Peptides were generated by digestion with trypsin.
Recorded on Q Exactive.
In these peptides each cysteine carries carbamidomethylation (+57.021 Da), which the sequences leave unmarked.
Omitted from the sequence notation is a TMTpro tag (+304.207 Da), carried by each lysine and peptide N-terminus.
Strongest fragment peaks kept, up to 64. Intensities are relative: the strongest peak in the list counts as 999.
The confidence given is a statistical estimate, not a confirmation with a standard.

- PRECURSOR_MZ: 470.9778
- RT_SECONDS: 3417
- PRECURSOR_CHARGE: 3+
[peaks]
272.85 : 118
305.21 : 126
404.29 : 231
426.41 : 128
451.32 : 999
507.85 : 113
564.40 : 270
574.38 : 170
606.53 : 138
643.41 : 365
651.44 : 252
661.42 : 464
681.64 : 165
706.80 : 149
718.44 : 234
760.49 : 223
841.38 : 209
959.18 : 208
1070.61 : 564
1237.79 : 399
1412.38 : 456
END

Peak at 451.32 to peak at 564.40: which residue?
The gap equals 113.08 and corresponds to leucine or isoleucine (L/I), which has a residue mass of 113.08.

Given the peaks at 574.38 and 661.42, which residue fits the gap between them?
Gap: 87.04 | Match: serine (S) | Residue mass: 87.03

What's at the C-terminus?
Lysine, written K.

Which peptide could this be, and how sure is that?
VLGSVSLK - 99%

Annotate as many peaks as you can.
y(1): 451.32
y(2): 564.40
y(3): 651.44
b(1): 404.29
b(3): 574.38
b(4): 661.42
b(5): 760.49
b(4)-H2O: 643.41
whole tag: 305.21

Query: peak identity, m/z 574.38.
The peak at m/z 574.38 comes from b(3), that is, the first 3 residues (VLG), charge 1+.

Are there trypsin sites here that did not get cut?
Missed sites: 0.

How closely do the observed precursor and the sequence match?
m/z calculated: 470.9774. Resulting error: +0.9 ppm.